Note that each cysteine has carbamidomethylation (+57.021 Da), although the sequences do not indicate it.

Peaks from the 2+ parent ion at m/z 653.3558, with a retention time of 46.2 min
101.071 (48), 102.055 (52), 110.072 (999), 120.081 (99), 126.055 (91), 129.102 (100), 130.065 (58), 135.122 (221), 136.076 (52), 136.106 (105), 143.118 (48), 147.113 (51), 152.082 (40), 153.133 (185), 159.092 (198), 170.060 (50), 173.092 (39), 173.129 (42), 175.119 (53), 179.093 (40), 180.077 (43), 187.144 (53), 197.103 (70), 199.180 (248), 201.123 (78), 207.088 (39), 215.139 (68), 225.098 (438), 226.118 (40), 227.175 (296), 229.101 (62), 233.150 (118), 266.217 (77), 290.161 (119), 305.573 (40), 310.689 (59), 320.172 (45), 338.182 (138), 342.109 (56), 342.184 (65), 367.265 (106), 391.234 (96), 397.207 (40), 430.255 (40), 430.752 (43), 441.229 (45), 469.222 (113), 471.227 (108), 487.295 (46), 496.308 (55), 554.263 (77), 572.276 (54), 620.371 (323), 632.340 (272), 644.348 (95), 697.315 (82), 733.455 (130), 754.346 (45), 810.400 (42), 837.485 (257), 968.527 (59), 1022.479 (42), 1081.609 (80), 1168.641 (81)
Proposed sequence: HSLMPMLETLK(+6)
Posterior probability: 0.99
Lower-ranked matches: none
Modified residues: a heavy SILAC label on K11
Matched intensity: 56%
Backbone bonds with an ion: 9 of 10
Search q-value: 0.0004
Protein: Apolipoprotein A-I (Apoa1, Q00623)
Location: 237-247
Species: Mus musculus
Observed mass: 1304.697 Da
Order taken from the database: P5-M6
Peak assignments: imm. E at 102.055 | imm. H at 110.072 | y1-H2O at 135.122 | y1-NH3 at 136.106 | y1 at 153.133 | internal-SL-CO at 173.129 | internal-TL-CO at 187.144 | a2 at 197.103 | internal-SL at 201.123 | b2-H2O at 207.088 | internal-TL at 215.139 | b2 at 225.098 | internal-MP at 229.101 | y2 at 266.217 | b3-H2O at 320.172 | b3 at 338.182 | internal-LMP at 342.184 | y3 at 367.265 | a4 at 441.229 | b4 at 469.222 | internal-PMLE at 471.227 | y4 at 496.308 | internal-PMLET at 572.276 | p-H2O^2 at 644.348 | b6 at 697.315 | b7 at 810.400 | y7 at 837.485 | y8 at 968.527 | b9-H2O at 1022.479 | y9 at 1081.609 | y10 at 1168.641

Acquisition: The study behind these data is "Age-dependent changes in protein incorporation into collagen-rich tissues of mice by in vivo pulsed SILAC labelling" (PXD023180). The analysed material came from Mus musculus. Male mice were fed a heavy-lysine SILAC diet for 3-week pulses at different ages (weaning to 7 weeks, with or without a 3-week light chase; 12–15 weeks; 42–45 weeks). The study measured new protein incorporation into cartilage, bone, skin and plasma to follow proteome turnover during skeletal growth and ageing. The enzyme used for digestion was trypsin. Peptide fragmentation: HCD.